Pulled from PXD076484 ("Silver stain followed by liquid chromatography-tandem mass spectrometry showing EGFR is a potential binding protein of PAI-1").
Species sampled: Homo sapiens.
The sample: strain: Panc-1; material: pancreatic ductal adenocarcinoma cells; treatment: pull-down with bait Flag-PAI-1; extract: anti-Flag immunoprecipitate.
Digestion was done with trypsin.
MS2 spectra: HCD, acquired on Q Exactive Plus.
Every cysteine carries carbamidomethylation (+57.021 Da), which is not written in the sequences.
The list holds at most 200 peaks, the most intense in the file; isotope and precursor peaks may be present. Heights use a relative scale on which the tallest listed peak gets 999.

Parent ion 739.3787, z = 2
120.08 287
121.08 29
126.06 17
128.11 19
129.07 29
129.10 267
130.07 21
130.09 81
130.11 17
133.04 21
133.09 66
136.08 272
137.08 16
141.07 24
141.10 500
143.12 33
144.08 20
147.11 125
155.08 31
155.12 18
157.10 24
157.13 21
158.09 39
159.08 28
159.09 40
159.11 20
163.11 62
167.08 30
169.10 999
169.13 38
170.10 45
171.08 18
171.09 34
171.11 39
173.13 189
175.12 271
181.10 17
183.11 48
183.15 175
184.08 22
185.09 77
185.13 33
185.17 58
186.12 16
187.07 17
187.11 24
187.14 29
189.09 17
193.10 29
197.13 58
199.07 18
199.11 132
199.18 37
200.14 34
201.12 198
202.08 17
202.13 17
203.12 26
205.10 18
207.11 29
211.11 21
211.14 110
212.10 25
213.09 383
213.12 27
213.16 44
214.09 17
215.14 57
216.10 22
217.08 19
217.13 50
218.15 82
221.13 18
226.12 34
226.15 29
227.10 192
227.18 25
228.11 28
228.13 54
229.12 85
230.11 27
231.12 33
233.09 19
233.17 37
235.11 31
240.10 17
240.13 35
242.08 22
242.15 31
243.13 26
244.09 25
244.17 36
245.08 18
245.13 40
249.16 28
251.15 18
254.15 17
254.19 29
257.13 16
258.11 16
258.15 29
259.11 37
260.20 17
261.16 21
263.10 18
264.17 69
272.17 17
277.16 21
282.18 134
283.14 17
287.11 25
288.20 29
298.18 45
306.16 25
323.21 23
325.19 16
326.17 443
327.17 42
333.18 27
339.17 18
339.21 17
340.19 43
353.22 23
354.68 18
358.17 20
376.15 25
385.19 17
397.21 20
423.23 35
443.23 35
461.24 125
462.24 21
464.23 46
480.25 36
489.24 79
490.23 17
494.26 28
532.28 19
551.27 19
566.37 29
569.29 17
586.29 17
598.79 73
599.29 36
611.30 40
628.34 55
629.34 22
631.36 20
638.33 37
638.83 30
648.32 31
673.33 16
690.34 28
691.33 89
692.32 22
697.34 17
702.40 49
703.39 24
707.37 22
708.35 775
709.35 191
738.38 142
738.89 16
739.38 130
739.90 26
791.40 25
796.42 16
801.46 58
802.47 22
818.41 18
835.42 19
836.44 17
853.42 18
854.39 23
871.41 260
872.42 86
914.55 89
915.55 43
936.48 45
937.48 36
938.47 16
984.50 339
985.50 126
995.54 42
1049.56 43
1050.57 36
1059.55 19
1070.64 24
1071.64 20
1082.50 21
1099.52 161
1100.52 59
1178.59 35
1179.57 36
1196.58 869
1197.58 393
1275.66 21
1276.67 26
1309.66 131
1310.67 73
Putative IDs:
  APLPDLYPFGTMR	very high
Elemental formula: C69H104N16O18S
Monoisotopic mass: 1476.7435 Da
Mass error: -0.5 ppm
Cleavages seen: 10 of 12
Protein match: Probable ATP-dependent RNA helicase DDX17 (DDX17, Q92841)
Taxon: Homo sapiens
Measured neutral mass: 1476.743 Da
Identified fragments: 120.08 Imm-F, 121.08 Imm-F M+1, 136.08 Imm-Y, 137.08 Imm-Y M+1, 141.07 int GT-H2O, 141.10 a2, 158.09 y1-NH3, 159.08 int GT, 169.10 b2, 170.10 b2 M+1, 175.12 y1, 183.15 int PL-CO, 185.09 int PD-CO, 201.12 int DL-CO, 202.13 int DL-CO M+1, 205.10 int FG, 211.14 int PL, 213.09 int PD, 214.09 int PD M+1, 217.13 int PF-CO, 229.12 int DL, 233.09 int TM, 245.13 int PF, 249.16 int LY-CO, 254.19 a3, 264.17 b3-H2O, 277.16 int LY, 282.18 b3, 306.16 y2, 326.17 int LPD, 327.17 int LPD M+1, 354.68 y6++, 423.23 int PLPD, 464.23 y4, 489.24 int PDLY, 490.23 int PDLY M+1, 494.26 b5, 598.79 y10++, 599.29 y10++ M+1, 611.30 y5, 690.34 y6-H2O, 691.33 y6-NH3, 692.32 y6-NH3 M+1, 708.35 y6, 709.35 y6 M+1, 739.38 precursor++, 854.39 y7-NH3, 871.41 y7, 872.42 y7 M+1, 984.50 y8, 985.50 y8 M+1, 1082.50 y9-NH3, 1099.52 y9, 1100.52 y9 M+1, 1196.58 y10, 1197.58 y10 M+1, 1309.66 y11, 1310.67 y11 M+1